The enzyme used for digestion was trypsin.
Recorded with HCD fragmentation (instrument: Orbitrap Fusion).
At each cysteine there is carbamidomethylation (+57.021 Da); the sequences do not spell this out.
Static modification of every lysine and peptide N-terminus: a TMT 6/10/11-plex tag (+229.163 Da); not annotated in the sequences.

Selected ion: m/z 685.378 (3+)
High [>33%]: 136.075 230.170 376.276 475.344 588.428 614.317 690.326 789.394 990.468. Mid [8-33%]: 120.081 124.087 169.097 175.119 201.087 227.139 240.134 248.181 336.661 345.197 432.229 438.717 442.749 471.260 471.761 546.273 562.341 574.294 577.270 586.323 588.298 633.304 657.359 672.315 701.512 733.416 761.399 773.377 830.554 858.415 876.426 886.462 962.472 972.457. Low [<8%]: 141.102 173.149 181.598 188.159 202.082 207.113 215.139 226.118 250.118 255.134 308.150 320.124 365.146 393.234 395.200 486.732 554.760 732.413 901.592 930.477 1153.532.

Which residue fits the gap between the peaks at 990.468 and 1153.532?
Peak-to-peak difference 163.064; matches tyrosine (Y), residue mass 163.063.

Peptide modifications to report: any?
None.

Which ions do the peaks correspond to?
376.276	y(1) +K
475.344	y(2) +V
588.428	y(3) +I
701.512	y(4) +L
830.554	y(5) +E
901.592	y(6) +A
432.229	b(2) +SD
546.273	b(4) +GG
633.304	b(5) +S
690.326	b(6) +G
789.394	b(7) +V
876.426	b(8) +S
990.468	b(9) +N
1153.532	b(10) +Y
672.315	b(6)-H2O
858.415	b(8)-H2O
972.457	b(9)-H2O
761.399	a(7)
962.472	a(9)
201.087	AE internal
202.082	SN internal
365.146	SNY internal
136.075	imm(Y)
230.170	whole tag

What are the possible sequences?
#1 SDGGSGVSNYAELIVK: 99%

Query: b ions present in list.
b2, b4, b5, b6, b7, b8, b9 and b10.

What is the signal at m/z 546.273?
mz=546.273; ion=b(4); description=the first 4 residues (SDGG), charge 1+

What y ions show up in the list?
y1, y2, y3, y4, y5 and y6.